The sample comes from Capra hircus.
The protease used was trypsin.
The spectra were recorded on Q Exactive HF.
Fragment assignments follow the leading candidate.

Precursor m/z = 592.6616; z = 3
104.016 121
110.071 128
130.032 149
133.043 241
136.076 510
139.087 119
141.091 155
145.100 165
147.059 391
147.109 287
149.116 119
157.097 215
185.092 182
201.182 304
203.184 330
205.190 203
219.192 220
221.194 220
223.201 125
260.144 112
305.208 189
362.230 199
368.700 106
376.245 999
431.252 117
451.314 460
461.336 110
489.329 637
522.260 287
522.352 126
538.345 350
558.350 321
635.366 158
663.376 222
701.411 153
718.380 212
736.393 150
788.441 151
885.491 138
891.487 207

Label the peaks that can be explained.
y1 451.314 | y2 538.345 | y3 701.411 | y4 788.441 | y5 885.491 | b1 376.245 | b2 489.329 | b3 663.376 | b5 891.487 | a2 461.336 | internal PS-CO 157.097 | internal PS 185.092 | Y immonium 136.076 | tag ion 305.208

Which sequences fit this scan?
1. [+304.2054]-AIC[+71.0371]IDPSYSK[+304.2054] [90%]

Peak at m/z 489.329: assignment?
m/z 489.329 is identified as b2, representing the first 2 residues (AI), charge 1+.

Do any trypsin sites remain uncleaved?
None present.

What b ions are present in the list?
b1, b2, b3 and b5.